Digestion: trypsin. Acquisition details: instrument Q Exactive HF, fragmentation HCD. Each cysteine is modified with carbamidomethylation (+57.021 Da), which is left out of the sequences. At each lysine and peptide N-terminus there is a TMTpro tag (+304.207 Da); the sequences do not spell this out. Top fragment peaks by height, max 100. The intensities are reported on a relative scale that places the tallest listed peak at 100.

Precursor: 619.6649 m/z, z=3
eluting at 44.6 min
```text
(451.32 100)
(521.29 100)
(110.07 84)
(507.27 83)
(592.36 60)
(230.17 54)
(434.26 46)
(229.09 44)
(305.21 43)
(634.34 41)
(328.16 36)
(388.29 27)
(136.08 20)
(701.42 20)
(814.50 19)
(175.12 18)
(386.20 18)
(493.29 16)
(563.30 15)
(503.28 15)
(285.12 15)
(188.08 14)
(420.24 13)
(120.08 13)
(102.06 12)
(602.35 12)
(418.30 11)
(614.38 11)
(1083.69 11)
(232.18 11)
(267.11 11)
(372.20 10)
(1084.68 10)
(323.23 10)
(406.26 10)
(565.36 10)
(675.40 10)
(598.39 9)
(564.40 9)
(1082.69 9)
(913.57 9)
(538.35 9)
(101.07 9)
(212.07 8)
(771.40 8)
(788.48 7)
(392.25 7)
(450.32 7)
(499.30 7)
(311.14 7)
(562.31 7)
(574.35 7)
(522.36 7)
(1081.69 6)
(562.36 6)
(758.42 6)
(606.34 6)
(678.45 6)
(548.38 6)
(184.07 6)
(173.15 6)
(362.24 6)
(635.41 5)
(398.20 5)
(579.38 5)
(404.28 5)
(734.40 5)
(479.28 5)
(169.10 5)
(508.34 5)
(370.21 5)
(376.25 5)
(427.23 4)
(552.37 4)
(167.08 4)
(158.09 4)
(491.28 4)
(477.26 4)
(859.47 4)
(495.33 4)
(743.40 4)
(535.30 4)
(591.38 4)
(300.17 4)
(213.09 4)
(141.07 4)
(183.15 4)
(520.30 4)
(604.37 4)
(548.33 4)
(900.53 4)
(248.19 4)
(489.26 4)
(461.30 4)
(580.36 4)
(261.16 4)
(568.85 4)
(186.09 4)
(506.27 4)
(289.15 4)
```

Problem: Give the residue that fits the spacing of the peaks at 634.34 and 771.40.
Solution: The gap is 137.06, which matches histidine (H), residue mass 137.06.

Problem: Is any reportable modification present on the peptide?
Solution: No, none to report.

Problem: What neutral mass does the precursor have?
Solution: Applying (m/z − 1.00728) × 3 yields 1855.973 Da.

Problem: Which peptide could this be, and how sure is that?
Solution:
  EEAHLNTCFK - confident

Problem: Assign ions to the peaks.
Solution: 102.06 (immonium E) | 110.07 (immonium H) | 120.08 (immonium F) | 305.21 (tag ion) | 386.20 (b4++) | 406.26 (a1) | 434.26 (b1) | 451.32 (y1) | 535.30 (a2) | 563.30 (b2) | 598.39 (y2) | 606.34 (a3) | 634.34 (b3) | 743.40 (a4) | 758.42 (y3) | 771.40 (b4) | 859.47 (y4)

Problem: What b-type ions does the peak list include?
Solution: b1, b2, b3 and b4.

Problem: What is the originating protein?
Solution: MOB kinase activator-like 1A (MOB1A, Q9FHI1), residues 175 to 184 (other genes whose proteins hold it: 2).